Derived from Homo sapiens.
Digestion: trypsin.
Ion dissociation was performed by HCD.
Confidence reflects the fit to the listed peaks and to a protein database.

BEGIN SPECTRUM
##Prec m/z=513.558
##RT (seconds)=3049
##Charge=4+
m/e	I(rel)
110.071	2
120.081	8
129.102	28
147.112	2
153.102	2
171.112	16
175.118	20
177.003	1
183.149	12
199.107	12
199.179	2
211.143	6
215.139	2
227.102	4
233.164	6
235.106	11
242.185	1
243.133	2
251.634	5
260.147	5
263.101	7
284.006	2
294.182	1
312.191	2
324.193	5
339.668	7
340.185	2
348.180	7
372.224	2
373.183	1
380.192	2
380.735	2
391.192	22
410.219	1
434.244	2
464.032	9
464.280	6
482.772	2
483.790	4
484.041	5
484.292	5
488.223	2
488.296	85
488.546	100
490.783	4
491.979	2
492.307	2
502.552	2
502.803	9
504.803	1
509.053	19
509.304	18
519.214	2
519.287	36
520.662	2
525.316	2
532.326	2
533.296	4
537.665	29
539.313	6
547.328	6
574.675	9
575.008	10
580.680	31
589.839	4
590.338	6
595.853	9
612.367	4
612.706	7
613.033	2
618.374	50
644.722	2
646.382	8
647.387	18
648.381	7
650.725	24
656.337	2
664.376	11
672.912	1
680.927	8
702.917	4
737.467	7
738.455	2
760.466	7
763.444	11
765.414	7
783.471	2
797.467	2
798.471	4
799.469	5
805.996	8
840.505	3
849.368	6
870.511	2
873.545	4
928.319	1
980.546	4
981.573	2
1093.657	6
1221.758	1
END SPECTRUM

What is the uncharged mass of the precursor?
Evaluating 4 × (m/z − 1.00728) gives 2050.203 Da.

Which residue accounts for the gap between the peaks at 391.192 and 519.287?
The gap equals 128.095 and corresponds to lysine (K), which has a residue mass of 128.095.

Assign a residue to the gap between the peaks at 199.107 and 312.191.
Gap: 113.084 | Match: leucine or isoleucine (L/I) | Residue mass: 113.084

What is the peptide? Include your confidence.
#1 TPLEHIFRAILIKKTDR, very strong

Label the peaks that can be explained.
110.071 immonium H | 120.081 immonium F | 171.112 a2 | 175.118 y1 | 183.149 internal PL-CO | 199.107 b2 | 211.143 internal PL | 215.139 internal LE-CO | 242.185 internal IK | 243.133 internal LE | 251.634 y4-NH3++ | 260.147 y4++ | 294.182 b3-H2O | 312.191 b3 | 324.193 y5++ | 340.185 internal PLE | 372.224 y6-NH3++ | 373.183 y3-H2O | 380.192 internal LEH | 380.735 y6++ | 391.192 y3 | 464.032 y15++++ | 464.280 y15++++ 13C | 488.296 y16++++ | 488.546 y16++++ 13C | 491.979 y12+++ | 509.053 parent-H2O++++ | 509.304 parent-NH3++++ | 519.287 y4 | 533.296 b9++ | 537.665 y13+++ | 580.680 y14+++ | 589.839 b10++ | 618.374 y15+++ | 646.382 b11++ | 647.387 y5 | 650.725 y16+++ | 680.927 y11++ | 702.917 b12++ | 737.467 y12++ | 760.466 y6 | 805.996 y13++ | 870.511 y14++ | 873.545 y7